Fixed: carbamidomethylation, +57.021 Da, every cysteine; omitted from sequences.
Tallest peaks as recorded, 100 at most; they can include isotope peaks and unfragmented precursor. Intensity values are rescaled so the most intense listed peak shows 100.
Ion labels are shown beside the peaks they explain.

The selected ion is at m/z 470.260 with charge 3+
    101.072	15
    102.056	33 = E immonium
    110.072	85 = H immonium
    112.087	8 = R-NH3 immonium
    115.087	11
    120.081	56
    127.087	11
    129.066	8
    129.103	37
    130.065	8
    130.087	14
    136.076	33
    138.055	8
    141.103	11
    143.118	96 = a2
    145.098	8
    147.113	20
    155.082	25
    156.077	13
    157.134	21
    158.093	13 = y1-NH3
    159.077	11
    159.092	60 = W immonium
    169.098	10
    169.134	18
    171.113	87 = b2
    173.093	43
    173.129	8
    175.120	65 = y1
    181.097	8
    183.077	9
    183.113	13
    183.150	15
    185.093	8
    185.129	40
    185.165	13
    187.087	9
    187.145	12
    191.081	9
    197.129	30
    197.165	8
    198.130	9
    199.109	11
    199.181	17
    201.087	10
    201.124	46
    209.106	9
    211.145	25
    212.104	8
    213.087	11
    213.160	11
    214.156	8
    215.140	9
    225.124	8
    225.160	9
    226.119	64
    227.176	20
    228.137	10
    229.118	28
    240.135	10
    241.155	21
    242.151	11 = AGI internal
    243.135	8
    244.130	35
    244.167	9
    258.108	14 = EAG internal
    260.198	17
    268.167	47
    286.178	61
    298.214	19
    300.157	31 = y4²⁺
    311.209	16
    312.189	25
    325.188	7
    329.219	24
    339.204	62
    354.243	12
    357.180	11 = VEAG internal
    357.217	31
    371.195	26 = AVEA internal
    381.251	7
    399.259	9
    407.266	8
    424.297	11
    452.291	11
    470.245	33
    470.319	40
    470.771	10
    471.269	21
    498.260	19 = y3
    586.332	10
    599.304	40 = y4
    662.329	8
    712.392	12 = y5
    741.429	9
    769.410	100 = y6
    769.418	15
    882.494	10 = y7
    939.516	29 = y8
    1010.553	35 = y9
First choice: VAVEAGIGLTWHR (0.99)
Modified residues: none; Formula: C64H101N19O17; Monoisotopic mass: 1407.7623 Da; Explained intensity: 35%; Cleavages seen: 9 of 12; From protein: Transketolase (tkt, A0ABY3Z9W4); Measured neutral mass: 1407.758 Da

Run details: Origin (species): Streptomyces rimosus subsp. rimosus. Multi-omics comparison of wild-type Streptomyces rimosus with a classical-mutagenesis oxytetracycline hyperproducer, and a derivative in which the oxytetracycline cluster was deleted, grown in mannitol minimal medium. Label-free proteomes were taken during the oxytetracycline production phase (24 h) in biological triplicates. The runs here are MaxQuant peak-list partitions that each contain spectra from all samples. Sample details: material: cells. Proteolysis was carried out with trypsin. These spectra were measured on Q Exactive HF. Multiply charged fragments may be listed at their singly charged m/z, since the data were charge-deconvoluted.